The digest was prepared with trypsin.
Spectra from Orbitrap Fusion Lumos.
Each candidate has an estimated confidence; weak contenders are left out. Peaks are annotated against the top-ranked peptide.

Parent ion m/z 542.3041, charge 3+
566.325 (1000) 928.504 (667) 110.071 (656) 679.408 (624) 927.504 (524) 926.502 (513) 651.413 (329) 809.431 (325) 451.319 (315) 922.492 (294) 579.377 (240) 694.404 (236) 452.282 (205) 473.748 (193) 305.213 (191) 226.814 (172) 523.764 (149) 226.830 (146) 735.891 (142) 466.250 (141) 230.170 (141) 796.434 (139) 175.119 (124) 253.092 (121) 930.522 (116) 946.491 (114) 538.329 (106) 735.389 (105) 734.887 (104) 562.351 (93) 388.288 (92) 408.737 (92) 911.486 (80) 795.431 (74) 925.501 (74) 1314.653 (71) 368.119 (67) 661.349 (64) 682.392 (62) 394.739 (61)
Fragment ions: y1 at 451.319; y2 at 579.377; y3 at 694.404; y4 at 809.431; y5 at 946.491; y5(2+) at 473.748; b1 at 452.282; b2 at 566.325; b3 at 679.408; b4(2+) at 408.737; b5(2+) at 466.250; b6(2+) at 523.764; y2-NH3 at 562.351; a2 at 538.329; a3 at 651.413; HD internal at 253.092; HDD internal at 368.119; imm H at 110.071; whole tag at 305.213
Likeliest peptide: (+304.21)-FNIHDDQK(+304.21), almost certain
Elemental formula: C60[13C]14H115N15[15N]4O21
Theoretical neutral mass: 1623.8866 Da
Precursor neutral mass: 1623.890 Da
Residues the ladder does not order: none